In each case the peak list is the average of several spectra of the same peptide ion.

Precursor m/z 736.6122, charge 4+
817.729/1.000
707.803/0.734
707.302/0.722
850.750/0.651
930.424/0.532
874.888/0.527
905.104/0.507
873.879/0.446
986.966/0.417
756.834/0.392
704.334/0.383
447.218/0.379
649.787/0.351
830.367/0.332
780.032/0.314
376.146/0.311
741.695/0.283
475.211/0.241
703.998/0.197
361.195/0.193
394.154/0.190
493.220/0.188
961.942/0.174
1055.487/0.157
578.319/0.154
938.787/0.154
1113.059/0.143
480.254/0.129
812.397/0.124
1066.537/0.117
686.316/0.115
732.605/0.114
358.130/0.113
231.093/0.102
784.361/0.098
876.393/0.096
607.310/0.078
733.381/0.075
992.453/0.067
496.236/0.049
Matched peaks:
b2: 231.093
y2: 361.195
b3-H2O: 376.146
b3: 394.154
b4-H2O: 475.211
b4: 493.220
y10++: 649.787
y17+++: 703.998
y23++++: 704.334
y11++: 707.302
y11++ M+1: 707.803
y18+++: 741.695
y12++: 756.834
y19+++: 780.032
y20+++: 817.729
y13++: 830.367
y21+++: 850.750
y14++: 873.879
y22+++: 905.104
y15++: 930.424
y23+++: 938.787
y16++: 986.966
y17++: 1055.487
b9-H2O: 1066.537
Best candidate: ETYVLDLHILSFVN[Deamidated]GAEREEHEWR, probability 0.99
Chemical formula: C132H195N35O42; Bond coverage: 15 of 23; From protein: TRIBOA-glucoside O-methyltransferase BX7 (BX7, B1P123); Location: 336-359; Protein's organism: Zea mays; Residues the ladder does not order: G15-E22, W23-R24

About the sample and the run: The sample under study is from Zea mays. Fragmentation mode: CID.